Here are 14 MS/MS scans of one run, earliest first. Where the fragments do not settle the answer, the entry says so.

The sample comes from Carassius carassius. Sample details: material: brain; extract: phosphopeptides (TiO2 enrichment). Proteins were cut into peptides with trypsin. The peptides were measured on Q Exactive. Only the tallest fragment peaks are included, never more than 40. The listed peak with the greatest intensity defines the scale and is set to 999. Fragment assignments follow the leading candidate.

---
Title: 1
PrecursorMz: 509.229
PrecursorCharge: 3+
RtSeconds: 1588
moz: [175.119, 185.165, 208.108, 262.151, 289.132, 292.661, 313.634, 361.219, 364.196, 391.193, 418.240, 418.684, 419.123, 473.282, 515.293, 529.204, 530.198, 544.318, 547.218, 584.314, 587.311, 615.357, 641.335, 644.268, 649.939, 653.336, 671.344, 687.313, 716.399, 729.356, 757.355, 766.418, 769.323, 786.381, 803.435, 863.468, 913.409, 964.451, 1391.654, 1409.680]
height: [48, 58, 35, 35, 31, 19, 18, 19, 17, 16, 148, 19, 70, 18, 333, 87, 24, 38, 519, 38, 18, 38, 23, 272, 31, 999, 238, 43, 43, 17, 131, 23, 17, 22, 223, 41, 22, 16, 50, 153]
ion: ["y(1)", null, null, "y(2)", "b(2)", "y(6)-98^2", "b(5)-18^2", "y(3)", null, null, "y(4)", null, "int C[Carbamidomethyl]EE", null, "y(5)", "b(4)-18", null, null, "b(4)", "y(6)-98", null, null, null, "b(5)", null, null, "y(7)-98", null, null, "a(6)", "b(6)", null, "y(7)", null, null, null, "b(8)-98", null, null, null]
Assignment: KC[Carbamidomethyl]EEPLSS[Phospho]PGVSR, high
Modified residues: carbamidomethylation on C2 and phosphorylation on S8
Formula: C59H101N18O25PS
Calculated mass: 1524.6644 Da
Likely co-fragmented peptide: VLSTAAGIQR (2+, m/z 508.30): y(4) 473.282, y(5) 544.318, y(6) 615.357, y(7) 716.399, y(8) 803.435

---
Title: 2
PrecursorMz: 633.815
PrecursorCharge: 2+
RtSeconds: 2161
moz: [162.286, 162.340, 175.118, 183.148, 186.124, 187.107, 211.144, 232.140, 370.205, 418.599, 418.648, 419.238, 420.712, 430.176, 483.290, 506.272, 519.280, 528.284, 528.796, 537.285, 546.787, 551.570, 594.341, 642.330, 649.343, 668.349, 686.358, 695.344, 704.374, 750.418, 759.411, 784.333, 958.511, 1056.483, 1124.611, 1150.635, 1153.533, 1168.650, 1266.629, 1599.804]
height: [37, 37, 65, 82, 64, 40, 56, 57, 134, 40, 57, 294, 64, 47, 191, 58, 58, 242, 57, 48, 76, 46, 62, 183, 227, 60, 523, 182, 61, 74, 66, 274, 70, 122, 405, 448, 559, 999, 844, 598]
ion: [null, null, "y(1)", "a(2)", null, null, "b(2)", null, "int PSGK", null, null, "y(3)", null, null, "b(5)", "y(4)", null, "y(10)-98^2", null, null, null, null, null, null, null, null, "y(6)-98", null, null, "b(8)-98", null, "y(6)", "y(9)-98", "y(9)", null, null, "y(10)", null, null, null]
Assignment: LPSGKPT[Phospho]SPFR, low; else LPSGKPTS[Phospho]PFR, low
Positional isomers that this scan does not fully resolve.

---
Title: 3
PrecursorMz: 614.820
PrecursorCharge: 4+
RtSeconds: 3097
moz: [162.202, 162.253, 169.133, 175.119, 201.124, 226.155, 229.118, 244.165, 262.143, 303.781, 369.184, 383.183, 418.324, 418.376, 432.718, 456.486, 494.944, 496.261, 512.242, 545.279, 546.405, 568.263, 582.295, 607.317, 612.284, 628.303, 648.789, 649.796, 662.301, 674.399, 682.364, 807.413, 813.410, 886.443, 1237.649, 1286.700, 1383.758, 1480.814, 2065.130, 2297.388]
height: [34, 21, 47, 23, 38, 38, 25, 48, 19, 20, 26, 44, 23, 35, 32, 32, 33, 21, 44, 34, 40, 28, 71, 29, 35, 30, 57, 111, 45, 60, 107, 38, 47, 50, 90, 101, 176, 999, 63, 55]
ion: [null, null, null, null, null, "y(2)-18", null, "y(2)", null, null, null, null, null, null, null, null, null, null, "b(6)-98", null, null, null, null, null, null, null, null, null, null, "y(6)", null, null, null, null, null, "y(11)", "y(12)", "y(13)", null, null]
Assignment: VGSQAS[Phospho]IGPVPPPHLHQPPVHPK, low; else VGS[Phospho]QASIGPVPPPHLHQPPVHPK, very low
Positional isomers that this scan does not fully resolve.

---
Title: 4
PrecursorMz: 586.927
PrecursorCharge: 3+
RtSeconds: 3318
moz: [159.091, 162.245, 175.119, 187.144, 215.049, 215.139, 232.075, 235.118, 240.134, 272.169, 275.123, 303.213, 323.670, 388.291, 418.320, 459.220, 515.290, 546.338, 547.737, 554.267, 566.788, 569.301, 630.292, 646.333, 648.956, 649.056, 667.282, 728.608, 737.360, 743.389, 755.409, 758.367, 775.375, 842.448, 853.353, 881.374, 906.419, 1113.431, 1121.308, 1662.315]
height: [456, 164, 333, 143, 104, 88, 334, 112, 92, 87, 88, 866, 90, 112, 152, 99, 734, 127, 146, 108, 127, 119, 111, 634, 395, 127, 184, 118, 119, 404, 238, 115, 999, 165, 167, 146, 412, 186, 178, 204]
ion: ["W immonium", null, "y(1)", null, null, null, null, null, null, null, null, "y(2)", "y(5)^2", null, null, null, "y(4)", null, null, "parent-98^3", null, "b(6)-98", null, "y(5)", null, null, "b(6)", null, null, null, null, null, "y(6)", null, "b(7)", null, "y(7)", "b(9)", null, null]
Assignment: KGS[Phospho]SVQWMEMPDKR, low; else KGSS[Phospho]VQWMEMPDKR, low
Positional isomers that this scan does not fully resolve.

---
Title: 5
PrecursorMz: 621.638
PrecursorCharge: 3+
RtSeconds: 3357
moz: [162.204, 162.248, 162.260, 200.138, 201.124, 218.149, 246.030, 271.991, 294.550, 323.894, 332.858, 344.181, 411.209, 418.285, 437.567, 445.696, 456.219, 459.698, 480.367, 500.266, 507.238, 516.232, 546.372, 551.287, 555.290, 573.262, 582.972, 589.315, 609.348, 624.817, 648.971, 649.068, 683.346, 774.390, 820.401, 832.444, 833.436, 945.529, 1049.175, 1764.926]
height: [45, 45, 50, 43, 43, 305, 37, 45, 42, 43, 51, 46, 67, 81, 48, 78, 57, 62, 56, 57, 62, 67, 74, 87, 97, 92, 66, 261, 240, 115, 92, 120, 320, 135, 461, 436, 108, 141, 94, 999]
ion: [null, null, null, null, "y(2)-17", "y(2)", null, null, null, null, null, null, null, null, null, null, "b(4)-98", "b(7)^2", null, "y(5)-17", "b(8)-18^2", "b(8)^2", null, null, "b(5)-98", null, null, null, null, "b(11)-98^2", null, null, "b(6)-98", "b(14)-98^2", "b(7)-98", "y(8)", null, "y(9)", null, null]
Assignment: RTES[Phospho]VQHLSVELADAK, medium; else RT[Phospho]ESVQHLSVELADAK, very low
Positional isomers that this scan does not fully resolve.

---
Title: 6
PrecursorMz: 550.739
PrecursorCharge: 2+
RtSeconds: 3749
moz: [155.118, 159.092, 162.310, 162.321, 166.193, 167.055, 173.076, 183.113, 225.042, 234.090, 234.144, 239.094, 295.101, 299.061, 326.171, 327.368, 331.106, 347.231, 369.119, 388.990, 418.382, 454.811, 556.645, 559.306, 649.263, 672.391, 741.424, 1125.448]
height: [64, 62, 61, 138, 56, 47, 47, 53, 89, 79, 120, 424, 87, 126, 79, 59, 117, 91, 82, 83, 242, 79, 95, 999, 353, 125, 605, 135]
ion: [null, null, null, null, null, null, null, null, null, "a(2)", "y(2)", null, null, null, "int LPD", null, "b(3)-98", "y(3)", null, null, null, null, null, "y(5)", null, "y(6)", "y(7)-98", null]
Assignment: TC[Carbamidomethyl]S[Phospho]LPDLSK, fairly high; else T[Phospho]C[Carbamidomethyl]SLPDLSK, very low
Positional isomers that this scan does not fully resolve.
Modified residues: carbamidomethylation on C2 and phosphorylation on S3
Formula: C42H74N11O19PS
Calculated mass: 1099.4621 Da

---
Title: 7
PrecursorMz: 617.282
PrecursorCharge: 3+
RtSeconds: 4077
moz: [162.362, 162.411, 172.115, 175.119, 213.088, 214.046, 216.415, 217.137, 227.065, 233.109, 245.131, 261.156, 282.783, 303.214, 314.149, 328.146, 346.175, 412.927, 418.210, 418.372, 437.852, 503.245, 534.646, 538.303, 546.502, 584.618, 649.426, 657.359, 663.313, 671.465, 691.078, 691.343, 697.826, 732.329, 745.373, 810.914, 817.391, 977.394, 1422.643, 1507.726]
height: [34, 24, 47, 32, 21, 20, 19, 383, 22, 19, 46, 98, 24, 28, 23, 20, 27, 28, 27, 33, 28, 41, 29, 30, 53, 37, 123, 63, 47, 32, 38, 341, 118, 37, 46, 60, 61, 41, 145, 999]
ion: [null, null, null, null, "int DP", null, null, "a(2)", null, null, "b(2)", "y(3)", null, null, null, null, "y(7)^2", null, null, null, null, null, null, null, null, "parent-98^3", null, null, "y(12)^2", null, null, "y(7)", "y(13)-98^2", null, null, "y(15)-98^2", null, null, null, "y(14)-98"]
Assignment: MIIS[Phospho]PERHDPFADGGK, fairly high
Modified residues: phosphorylation on S4
Formula: C77H121N22O27PS
Calculated mass: 1848.8230 Da

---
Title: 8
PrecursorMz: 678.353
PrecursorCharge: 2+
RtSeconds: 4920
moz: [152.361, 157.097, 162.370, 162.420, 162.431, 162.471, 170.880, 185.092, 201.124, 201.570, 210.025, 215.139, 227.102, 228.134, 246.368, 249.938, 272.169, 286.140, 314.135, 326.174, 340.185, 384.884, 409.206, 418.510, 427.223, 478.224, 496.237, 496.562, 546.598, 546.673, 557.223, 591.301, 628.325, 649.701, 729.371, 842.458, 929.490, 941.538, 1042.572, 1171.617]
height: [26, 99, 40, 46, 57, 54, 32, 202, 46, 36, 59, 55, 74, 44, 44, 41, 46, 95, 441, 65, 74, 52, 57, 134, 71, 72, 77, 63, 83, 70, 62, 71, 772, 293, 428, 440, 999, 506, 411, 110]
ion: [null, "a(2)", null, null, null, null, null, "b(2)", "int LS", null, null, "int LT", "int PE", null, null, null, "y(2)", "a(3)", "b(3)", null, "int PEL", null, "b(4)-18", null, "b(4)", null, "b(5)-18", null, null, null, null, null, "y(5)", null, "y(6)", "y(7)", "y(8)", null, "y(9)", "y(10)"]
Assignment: SPELSLTPQMPR, high
Modified residues: none
Formula: C58H98N16O19S
Calculated mass: 1354.6915 Da

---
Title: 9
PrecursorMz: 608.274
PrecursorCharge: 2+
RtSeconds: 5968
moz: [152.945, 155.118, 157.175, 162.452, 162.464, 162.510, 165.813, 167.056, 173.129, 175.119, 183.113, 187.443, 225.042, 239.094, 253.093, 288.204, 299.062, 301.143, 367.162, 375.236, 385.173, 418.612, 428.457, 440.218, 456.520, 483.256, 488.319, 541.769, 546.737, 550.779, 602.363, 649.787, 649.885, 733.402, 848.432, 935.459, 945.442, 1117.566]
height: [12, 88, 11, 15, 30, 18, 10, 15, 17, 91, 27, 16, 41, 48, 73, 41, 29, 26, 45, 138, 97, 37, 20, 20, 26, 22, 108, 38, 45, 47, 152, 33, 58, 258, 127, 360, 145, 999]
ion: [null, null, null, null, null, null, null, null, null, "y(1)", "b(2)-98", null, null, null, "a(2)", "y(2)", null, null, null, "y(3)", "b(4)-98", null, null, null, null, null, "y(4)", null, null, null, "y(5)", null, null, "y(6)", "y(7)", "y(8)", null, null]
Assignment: S[Phospho]ISDMNLSLR, high
Modified residues: phosphorylation on S1
Formula: C46H83N14O20PS
Calculated mass: 1214.5366 Da

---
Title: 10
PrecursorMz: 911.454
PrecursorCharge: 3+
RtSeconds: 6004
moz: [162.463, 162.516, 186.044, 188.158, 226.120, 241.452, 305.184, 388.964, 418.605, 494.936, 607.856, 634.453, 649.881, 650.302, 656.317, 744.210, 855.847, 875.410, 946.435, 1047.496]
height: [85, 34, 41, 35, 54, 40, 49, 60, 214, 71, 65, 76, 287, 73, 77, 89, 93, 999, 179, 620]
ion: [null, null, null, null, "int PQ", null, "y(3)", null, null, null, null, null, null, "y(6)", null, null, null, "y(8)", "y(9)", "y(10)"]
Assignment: LSSLPTSIAEDQSVASVTAPQTEDTGK, low

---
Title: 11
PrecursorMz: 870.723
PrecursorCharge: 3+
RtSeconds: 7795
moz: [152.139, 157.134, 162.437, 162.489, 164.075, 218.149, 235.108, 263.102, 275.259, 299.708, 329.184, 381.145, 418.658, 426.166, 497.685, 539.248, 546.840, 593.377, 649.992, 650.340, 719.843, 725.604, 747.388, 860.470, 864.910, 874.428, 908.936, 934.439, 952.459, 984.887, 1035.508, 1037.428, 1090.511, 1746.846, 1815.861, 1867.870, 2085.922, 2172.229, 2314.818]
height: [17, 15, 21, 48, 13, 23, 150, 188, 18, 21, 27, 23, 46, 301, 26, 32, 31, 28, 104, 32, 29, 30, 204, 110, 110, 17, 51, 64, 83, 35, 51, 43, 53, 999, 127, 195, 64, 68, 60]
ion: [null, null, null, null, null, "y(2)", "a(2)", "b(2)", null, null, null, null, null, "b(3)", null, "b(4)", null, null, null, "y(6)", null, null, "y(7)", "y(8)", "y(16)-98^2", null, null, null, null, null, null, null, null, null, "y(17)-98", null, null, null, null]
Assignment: DFYLASSPPDS[Phospho]FLDDLPAHHSAK, medium; else DFYLASS[Phospho]PPDSFLDDLPAHHSAK, very low; else DFYLAS[Phospho]SPPDSFLDDLPAHHSAK, very low
Positional isomers that this scan does not fully resolve.

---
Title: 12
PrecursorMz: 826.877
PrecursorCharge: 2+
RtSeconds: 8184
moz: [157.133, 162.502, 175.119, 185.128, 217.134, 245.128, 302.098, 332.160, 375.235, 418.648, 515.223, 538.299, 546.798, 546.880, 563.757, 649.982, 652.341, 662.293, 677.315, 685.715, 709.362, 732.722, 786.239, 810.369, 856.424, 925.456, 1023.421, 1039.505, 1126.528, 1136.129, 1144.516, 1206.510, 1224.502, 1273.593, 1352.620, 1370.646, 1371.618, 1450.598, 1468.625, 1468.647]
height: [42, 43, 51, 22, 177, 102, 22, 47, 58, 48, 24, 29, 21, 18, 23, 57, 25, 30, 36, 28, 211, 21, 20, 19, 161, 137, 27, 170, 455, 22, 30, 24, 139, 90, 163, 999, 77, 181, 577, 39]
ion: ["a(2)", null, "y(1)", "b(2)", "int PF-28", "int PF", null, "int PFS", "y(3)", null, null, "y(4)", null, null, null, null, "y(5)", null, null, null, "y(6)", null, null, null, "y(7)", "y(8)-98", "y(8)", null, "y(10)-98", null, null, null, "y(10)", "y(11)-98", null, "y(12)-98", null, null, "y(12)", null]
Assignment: ALPFSNS[Phospho]FGNYSIR, high
Modified residues: phosphorylation on S7
Formula: C72H106N19O24P
Calculated mass: 1651.7396 Da

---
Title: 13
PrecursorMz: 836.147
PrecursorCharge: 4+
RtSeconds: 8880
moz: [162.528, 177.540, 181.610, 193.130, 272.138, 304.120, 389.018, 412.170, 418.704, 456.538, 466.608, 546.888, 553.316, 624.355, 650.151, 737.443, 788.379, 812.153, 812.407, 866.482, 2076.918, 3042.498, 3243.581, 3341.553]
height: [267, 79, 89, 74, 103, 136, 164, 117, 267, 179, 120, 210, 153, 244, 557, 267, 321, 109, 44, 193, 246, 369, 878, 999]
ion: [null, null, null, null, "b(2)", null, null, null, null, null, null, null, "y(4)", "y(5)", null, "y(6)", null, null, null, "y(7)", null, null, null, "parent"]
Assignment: RDS[Phospho]SSSVGSGEFTGIKELDDISQEIAHLQR, very low; else RDSS[Phospho]SSVGSGEFTGIKELDDISQEIAHLQR, very low; else RDSSS[Phospho]SVGSGEFTGIKELDDISQEIAHLQR, very low; else RDSSSS[Phospho]VGSGEFTGIKELDDISQEIAHLQR, very low
Positional isomers that this scan does not fully resolve.

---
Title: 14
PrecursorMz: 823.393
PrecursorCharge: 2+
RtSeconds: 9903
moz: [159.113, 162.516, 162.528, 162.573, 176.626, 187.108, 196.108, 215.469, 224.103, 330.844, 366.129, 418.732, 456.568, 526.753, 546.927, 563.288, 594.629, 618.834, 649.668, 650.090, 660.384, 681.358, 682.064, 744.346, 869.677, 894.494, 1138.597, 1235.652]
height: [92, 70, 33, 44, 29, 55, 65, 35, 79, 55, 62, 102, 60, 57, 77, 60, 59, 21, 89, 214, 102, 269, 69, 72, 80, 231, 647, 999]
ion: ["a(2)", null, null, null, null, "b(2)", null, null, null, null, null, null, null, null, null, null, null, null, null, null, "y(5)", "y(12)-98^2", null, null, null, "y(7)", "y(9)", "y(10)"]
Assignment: SVGS[Phospho]PPFSFLQRPF, fairly high
Modified residues: phosphorylation on S4
Formula: C75H109N18O22P
Calculated mass: 1644.7701 Da